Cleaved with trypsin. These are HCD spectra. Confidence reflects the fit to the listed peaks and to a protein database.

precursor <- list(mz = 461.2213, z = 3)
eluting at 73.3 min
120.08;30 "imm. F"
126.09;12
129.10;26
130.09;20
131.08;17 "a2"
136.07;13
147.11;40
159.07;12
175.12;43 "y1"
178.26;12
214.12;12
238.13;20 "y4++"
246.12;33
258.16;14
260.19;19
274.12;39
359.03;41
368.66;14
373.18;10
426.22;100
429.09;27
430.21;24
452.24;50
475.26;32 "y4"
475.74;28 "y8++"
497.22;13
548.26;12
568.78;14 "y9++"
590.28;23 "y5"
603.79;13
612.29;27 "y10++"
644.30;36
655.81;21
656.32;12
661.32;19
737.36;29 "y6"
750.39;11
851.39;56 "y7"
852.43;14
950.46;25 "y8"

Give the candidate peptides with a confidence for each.
GTSWVNFDGKDR (99%)